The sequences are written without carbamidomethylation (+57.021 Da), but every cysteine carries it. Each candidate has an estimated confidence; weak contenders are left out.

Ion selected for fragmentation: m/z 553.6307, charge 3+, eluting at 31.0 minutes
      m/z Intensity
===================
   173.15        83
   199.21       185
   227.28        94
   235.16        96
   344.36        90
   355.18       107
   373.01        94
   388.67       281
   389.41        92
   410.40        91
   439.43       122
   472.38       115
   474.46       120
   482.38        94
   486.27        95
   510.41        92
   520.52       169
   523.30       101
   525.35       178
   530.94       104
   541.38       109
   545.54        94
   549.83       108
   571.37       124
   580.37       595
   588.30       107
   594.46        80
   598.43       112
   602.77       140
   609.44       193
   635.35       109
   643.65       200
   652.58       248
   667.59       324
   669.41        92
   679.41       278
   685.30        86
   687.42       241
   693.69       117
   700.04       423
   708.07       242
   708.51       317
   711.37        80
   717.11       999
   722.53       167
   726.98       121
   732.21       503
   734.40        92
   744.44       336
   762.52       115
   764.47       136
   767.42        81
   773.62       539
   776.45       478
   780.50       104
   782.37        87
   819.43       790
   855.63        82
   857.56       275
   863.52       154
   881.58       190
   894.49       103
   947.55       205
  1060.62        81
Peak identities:
520.52,y4
635.35,y5
722.53,y6
819.43,y7
410.40,y7^2
947.55,y8
474.46,y8^2
1060.62,y9
530.94,y9^2
588.30,y10^2
652.58,y11^2
717.11,y12^2
773.62,y13^2
227.28,b2
199.21,a2
Candidates:
* LLEQDIKPSDIMTR (very high)
Calculated monoisotopic mass: 1657.8709 Da; Precursor error: -0.4 ppm; Cleavages seen: 10 of 13; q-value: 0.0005; Measured neutral mass: 1657.870 Da

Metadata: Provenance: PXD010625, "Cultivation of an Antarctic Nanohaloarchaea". Experimental condition: run type: fraction series; organism: Candidatus Nanohaloarchaeum antarcticus with Halorubrum lacusprofundi (enrichment co-culture); material: cells (whole cell protein extract); extract: SDS-PAGE gel slice, in-gel trypsin digest; fraction: gel slice 52-95 kDa. Enzyme used for proteolysis: trypsin. The mass spectrometer used for acquisition was Orbitrap Fusion Lumos. Fragment masses are of low resolution, good to about 0.5 m/z.